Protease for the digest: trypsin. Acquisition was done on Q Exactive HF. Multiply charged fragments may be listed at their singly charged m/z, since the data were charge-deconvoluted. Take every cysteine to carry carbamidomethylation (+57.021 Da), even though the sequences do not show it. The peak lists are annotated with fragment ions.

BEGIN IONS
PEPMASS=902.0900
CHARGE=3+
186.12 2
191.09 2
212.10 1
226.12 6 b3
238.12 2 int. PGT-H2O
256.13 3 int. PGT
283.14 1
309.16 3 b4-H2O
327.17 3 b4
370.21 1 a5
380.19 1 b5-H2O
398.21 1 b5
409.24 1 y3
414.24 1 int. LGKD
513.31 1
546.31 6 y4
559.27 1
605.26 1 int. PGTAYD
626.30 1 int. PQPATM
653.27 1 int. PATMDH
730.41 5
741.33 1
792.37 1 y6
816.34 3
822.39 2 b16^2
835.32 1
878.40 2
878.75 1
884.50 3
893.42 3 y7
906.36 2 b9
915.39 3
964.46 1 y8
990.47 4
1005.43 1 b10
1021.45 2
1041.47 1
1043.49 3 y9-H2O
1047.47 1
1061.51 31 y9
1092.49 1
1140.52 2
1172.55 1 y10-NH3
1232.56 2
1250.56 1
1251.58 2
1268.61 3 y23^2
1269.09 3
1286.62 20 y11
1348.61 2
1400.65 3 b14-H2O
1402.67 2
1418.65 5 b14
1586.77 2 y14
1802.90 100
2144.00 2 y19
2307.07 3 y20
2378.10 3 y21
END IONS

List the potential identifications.
APGTAYDDDVLGKDPQPATMDHYVK
Certainty: almost certain, 99%

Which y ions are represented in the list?
y3, y4, y6, y7, y8, y9, y11, y14, y19, y20, y21 and y23.

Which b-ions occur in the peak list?
b3, b4, b5, b9, b10, b14 and b16.